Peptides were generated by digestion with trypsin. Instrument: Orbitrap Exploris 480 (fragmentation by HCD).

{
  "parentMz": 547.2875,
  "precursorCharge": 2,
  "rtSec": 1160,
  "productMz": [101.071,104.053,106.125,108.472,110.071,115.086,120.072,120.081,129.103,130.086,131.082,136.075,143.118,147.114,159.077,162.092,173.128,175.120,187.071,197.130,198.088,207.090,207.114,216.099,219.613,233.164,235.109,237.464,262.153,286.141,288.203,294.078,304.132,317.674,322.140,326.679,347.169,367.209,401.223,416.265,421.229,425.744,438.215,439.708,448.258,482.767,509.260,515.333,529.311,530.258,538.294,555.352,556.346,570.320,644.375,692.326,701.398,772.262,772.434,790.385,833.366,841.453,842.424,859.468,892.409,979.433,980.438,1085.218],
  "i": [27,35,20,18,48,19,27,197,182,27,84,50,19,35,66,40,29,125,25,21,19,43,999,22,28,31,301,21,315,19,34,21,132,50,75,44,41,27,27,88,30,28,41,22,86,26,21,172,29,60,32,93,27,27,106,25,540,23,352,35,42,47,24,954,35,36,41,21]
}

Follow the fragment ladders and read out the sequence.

Precursor record: m/z 547.2875 | charge 2+ | neutral mass 1092.560 Da.

Reading the y ions from the C-terminus, with water plus a proton (19.018) as the start:
y1 175.120: +156.102 = R
y2 288.203: +113.083 = L/I
y3 416.265: +128.062 = Q
y4 515.333: +99.068 = V
y5 644.375: +129.042 = E
y6 701.398: +57.023 = G
y7 772.434: +71.036 = A
y8 859.468: +87.034 = S
MH+ exceeds the last y ion by 234.10, corresponding to maybe A + Y, or F + S, or H + P; order not shown

Starting from a proton (1.007), the b series reads from the N-terminus:
b2 235.109: +234.102 = maybe A + Y, or F + S, or H + P; order not shown
b3 322.140: +87.031 = S

The steps fix [234.102]SAGEVQLR, where a mass stands for residues that they leave open. Read L as L or I.

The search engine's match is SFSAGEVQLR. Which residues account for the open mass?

- SF: calculated 234.100, observed 234.102
The peptide's calculated mass is 1092.556 Da.

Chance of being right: 0.99
Interpreted peaks:
101.07 immonium Q
120.08 immonium F
131.08 int(SA-CO)
159.08 int(SA)
175.12 y1
187.07 int(GE)
198.09 int(SAG-H2O)
207.11 a2
216.10 int(SAG)
235.11 b2
286.14 int(GEV)
288.20 y2
304.13 b3-H2O
322.14 b3
416.27 y3
421.23 y8-H2O^2
515.33 y4
644.38 y5
701.40 y6
772.43 y7
841.45 y8-H2O
859.47 y8